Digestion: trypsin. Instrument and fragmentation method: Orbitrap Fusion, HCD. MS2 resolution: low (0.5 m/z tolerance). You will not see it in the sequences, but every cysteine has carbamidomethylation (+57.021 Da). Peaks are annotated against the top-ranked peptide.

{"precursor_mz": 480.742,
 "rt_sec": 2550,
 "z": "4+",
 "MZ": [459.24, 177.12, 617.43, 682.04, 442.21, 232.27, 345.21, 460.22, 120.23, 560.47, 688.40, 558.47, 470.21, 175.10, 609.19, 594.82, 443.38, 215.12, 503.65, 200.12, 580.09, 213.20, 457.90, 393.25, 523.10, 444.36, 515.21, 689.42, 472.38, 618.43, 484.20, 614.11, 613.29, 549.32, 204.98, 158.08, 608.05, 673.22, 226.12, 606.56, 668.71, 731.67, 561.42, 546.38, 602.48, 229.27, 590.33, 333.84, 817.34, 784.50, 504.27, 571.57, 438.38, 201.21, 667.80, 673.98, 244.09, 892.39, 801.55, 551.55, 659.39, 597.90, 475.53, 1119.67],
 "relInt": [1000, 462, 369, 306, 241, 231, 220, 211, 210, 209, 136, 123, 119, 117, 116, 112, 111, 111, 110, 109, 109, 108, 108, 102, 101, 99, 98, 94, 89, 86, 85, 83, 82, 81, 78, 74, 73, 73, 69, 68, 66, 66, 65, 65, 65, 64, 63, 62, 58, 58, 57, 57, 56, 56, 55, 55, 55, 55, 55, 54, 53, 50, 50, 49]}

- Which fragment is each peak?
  [(175.10, "y1 +R"), (232.27, "y2 +G"), (345.21, "y3 +L"), (459.24, "y4 +N"), (558.47, "y5 +V"), (457.90, "y8^2+ +LNE"), (515.21, "y9^2+ +D"), (204.98, "b2 +GF"), (546.38, "b5 +NNI"), (503.65, "b9^2+"), (560.47, "b10^2+ +L"), (617.43, "b11^2+ +N"), (682.04, "b12^2+ +E"), (158.08, "y1-NH3"), (215.12, "y2-NH3"), (442.21, "y4-NH3"), (177.12, "a2"), (460.22, "y4 isotope")]

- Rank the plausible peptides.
  GFNNIHAHDLNEVNLGR 0.99

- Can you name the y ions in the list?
  y1, y2, y3, y4, y5, y8 and y9.

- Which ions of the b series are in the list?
  b2, b5, b9, b10, b11 and b12.